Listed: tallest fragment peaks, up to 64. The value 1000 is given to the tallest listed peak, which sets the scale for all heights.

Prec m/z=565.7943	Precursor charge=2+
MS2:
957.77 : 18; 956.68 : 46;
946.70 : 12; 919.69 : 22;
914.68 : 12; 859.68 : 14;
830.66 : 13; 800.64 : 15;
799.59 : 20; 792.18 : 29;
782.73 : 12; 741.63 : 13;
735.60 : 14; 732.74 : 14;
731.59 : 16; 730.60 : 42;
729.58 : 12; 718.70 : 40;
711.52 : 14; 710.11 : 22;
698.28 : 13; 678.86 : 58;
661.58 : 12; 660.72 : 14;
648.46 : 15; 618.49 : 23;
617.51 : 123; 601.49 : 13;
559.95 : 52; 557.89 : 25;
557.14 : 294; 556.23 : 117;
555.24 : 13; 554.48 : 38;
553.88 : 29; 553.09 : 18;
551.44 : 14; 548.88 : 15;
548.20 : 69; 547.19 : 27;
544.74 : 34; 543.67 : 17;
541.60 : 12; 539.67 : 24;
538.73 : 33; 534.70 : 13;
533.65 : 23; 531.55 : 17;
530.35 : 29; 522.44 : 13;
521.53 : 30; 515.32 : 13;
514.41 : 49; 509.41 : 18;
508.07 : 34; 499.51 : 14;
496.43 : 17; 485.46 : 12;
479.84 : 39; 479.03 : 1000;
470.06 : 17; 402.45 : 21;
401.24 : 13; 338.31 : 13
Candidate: SSPEISQNLR
ID confidence: very high
Also possible: -
Mods: none; Chemical formula: C46H79N15O18; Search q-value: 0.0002; From protein: Dipeptidylpeptidase IV N-terminal domain-containing protein (SELMODRAFT_121622, D8SPD4); Taxon: Selaginella moellendorffii; Neutral mass: 1129.574 Da
Assignments: y3 = 402.45, y8^2 = 479.03, b5 = 514.41, b5 13C = 515.32, y4 = 530.35, precursor-18^2 = 557.14, y5 = 617.51, y5 13C = 618.49, y6 = 730.60, y6 13C = 731.59

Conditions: Organism(s): Selaginella moellendorffii. Recorded for this sample: run type: fraction series; material: green tissue; extract: native protein extract, size exclusion chromatography; fraction: SEC fraction 23. Protein digestion was performed with trypsin. The instrument was Orbitrap Fusion Lumos. Fragments were measured at unit resolution, so match them within 0.5 m/z.